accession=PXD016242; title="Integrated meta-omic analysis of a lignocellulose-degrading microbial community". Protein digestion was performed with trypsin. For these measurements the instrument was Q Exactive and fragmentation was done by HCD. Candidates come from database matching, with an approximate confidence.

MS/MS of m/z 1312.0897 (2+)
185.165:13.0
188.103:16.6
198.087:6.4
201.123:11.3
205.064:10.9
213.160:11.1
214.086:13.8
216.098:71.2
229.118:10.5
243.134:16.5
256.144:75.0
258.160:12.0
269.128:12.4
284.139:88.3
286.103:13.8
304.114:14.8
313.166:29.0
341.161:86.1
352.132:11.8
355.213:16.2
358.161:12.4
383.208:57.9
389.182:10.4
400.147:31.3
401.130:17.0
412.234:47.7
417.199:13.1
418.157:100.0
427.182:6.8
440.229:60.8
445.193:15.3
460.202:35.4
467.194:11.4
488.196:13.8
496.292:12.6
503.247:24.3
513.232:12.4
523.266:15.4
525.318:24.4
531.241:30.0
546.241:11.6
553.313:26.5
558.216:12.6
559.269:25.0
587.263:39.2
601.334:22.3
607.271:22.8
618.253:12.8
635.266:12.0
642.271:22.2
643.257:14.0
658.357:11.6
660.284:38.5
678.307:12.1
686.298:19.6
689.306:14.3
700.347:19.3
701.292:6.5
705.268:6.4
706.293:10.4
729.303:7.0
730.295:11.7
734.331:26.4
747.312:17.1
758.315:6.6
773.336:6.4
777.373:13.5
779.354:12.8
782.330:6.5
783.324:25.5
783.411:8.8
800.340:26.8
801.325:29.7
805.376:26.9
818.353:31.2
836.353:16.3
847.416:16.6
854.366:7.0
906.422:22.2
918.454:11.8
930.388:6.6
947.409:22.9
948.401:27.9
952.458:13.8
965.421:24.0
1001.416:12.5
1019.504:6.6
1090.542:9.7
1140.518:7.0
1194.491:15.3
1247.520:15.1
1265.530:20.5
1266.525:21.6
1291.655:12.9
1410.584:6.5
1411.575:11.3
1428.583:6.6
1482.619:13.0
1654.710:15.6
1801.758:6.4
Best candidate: NTSDIESAFGDGAYATAFM(ox)GPWVIS
Assignment confidence: 0.99
Modified residues: oxidation on M19
Elemental formula: C117H167N27O40S
Mass error: +2.4 ppm
Matched intensity: 52%
Protein: Extracellular solute-binding protein family 1 (Cthe_1020, A3DE73)
Taxon: Acetivibrio thermocellus
Specificity: one end was not made by the enzyme
Assigned peaks: a2 at 188.10, b2-H2O at 198.09, y2-H2O at 201.12, b2 at 216.10, b3-NH3 at 286.10, int TSD at 304.11, int GPW at 341.16, int FM(ox)G at 352.13, int DIE at 358.16, int PWV at 383.21, b4-H2O at 400.15, b4-NH3 at 401.13, int TSDI at 417.20, b4 at 418.16, int GPWV at 440.23, int SDIE at 445.19, int TAFM(ox) at 467.19, int M(ox)GPW at 488.20, int PWVI at 496.29, a5 at 503.25, b5-H2O at 513.23, b5 at 531.24, y5 at 601.33, b6-H2O at 642.27, b6-NH3 at 643.26, y6 at 658.36, b6 at 660.28, b7-H2O at 729.30, b7-NH3 at 730.30, b7 at 747.31, b8-H2O at 800.34, b8-NH3 at 801.33, b8 at 818.35, b9-H2O at 947.41, b9-NH3 at 948.40, y8 at 952.46, b9 at 965.42, b12 at 1194.49, b13-H2O at 1247.52, b13 at 1265.53, b13 13C at 1266.53, b14-H2O at 1410.58, b14-NH3 at 1411.58, b14 at 1428.58, b18-NH3 at 1801.76